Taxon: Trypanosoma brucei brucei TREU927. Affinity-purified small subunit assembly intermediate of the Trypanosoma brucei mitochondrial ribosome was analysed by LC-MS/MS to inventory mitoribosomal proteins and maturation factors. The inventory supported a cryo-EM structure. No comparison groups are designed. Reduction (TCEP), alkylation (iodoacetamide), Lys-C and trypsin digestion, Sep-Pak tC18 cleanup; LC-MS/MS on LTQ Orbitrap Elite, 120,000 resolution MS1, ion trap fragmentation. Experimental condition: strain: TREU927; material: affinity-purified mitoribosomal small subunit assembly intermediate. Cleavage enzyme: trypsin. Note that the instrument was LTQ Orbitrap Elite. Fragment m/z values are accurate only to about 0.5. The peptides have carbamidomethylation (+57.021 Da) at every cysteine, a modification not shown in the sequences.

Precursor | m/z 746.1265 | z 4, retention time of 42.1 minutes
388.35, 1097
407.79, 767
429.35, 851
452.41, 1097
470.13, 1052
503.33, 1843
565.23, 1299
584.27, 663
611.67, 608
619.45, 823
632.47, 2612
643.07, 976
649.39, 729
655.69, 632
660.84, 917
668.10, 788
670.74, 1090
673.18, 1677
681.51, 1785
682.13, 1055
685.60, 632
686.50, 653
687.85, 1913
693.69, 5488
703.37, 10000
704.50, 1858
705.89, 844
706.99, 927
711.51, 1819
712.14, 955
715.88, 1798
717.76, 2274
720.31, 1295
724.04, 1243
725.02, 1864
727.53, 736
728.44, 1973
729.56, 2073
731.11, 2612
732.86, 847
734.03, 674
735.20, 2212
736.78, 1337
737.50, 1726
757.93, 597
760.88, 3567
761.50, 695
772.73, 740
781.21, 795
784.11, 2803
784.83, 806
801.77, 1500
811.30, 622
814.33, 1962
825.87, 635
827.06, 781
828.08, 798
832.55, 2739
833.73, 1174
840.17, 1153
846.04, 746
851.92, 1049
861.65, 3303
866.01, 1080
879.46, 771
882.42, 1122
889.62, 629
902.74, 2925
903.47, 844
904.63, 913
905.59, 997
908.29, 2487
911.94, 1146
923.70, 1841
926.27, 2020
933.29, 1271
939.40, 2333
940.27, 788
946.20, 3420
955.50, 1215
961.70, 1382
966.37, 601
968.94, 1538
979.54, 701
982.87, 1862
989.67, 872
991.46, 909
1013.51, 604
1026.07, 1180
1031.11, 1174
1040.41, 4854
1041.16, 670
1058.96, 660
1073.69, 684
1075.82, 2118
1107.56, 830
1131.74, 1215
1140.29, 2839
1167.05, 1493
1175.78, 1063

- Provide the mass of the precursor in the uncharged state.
  It is 2980.477 Da, since (m/z − 1.00728) × 4 gives that value.

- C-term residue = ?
  Lysine [K].

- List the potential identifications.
  VDTLPVERPLSHAVTFNSDAEAEDQLK
ID confidence: 0.99

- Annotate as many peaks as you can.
  y3 = 388.35; b4 = 429.35; y4 = 503.33; y5 = 632.47; b12²⁺ = 673.18; y6-NH3 = 686.50; y6 = 703.37; y6 M+1 = 704.50; b21³⁺ = 760.88; y14²⁺ = 784.11; y7 = 832.55; y7 M+1 = 833.73; y8 = 903.47; b17²⁺ = 939.40; b26³⁺ = 946.20; b18²⁺ = 982.87; b9-H2O = 989.67; b19²⁺ = 1040.41; b20²⁺ = 1075.82; b21²⁺ = 1140.29; b22²⁺ = 1175.78

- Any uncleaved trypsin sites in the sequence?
  There are none.